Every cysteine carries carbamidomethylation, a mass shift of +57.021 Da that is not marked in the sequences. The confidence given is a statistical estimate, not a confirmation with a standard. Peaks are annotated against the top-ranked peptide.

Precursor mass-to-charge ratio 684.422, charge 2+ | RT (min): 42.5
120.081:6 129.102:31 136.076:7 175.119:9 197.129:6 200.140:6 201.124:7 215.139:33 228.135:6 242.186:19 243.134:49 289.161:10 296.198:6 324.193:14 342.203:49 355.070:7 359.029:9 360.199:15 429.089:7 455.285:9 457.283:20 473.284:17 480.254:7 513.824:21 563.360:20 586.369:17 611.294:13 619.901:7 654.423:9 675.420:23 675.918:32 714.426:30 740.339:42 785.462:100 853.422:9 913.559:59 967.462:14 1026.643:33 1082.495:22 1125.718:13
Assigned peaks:
175.119  y1 +R
289.161  y3 +GG
360.199  y4 +A
473.284  y5 +L
586.369  y6 +I
714.426  y7 +Q
785.462  y8 +A
913.559  y9 +K
457.283  y9 2+
1026.643  y10 +L
513.824  y10 2+
1125.718  y11 +V
563.360  y11 2+
619.901  y12 2+ +I
243.134  b2 +EI
342.203  b3 +V
455.285  b4 +L
654.423  b6 +KA
324.193  b3-H2O
215.139  a2
675.420  p-H2O 2+
200.140  internal-KA
242.186  internal-LK
675.918  p-H2O 2+ isotope
Match: EIVLKAQILAGGR (confidence 99%)
Modified residues: none | Order taken from the database: none

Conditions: Species sampled: Homo sapiens. Protease: trypsin. MS2 fragmentation method: HCD.